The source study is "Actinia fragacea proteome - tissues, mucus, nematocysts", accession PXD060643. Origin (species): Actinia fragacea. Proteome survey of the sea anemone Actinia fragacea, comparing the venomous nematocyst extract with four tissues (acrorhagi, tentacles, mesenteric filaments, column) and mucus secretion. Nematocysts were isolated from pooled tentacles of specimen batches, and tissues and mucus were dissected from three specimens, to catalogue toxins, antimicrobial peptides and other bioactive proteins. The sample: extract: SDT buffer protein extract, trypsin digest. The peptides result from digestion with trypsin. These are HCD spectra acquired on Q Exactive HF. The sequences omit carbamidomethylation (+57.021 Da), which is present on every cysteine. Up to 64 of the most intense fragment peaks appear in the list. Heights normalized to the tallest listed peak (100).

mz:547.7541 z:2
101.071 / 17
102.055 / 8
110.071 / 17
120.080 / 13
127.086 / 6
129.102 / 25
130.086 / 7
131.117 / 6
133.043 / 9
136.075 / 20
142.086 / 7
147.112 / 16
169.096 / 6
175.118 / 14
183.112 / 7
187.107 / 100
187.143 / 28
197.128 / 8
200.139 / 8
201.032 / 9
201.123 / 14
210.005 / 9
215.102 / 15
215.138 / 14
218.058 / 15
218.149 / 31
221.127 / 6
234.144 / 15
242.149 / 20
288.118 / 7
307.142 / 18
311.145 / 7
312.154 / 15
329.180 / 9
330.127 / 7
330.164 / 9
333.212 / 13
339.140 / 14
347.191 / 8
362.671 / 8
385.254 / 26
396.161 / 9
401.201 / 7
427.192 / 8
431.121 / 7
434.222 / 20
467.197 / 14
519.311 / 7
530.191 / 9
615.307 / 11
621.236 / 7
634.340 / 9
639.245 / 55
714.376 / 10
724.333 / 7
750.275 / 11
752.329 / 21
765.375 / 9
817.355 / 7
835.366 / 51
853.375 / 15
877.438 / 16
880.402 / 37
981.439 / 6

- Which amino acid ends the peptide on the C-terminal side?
  Lysine, K.

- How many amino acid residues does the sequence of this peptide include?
  10 amino acid residues.

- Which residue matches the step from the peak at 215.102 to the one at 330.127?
  The gap equals 115.025 and corresponds to aspartate (D), which has a residue mass of 115.027.

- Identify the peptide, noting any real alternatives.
  DVDMDSVVSK - 99%

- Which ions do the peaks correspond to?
  187.107 [a2] | 880.402 [y8] | 129.102 [y1-18] | 147.112 [y1] | 234.144 [y2] | 215.102 [b2] | 333.212 [y3] | 765.375 [y7] | 634.340 [y6] | 130.086 [y1-17] | 401.201 [DSVV internal] | 330.127 [b3] | 519.311 [y5]